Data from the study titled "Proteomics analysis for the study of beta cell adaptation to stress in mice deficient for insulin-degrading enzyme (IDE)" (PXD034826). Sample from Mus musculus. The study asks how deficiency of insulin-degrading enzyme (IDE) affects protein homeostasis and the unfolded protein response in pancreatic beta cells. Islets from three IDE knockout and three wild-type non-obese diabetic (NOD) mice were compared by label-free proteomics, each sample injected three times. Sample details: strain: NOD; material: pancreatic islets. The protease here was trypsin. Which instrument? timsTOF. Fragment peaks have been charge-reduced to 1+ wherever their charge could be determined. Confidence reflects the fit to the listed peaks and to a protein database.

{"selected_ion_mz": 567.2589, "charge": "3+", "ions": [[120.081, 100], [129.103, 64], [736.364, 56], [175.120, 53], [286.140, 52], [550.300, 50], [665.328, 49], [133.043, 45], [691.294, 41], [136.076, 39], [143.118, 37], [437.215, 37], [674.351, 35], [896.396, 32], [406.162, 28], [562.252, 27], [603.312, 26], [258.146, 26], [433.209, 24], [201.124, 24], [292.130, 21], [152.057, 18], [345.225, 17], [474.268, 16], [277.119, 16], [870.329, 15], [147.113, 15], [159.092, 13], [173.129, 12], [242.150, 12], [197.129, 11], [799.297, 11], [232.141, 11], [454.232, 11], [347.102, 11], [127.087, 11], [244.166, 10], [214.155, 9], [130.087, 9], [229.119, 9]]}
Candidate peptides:
* [Carbamidomethyl]-VEFEELC[Carbamidomethyl]ADLFDR [70%]
Measured neutral mass: 1698.755 Da
Peak annotations:
* 120.081 = immonium F
* 129.103 = a(1)
* 133.043 = immonium C(cam)
* 175.120 = y(1)
* 201.124 = internal-DL-28
* 229.119 = internal-DL
* 258.146 = a(2)
* 277.119 = internal-EF
* 286.140 = b(2)
* 347.102 = internal-C[Carbamidomethyl]AD
* 406.162 = internal-EFE
* 433.209 = b(3)
* 437.215 = y(3)
* 550.300 = y(4)
* 562.252 = b(4)
* 665.328 = y(5)
* 691.294 = b(5)
* 736.364 = y(6)
* 896.396 = y(7)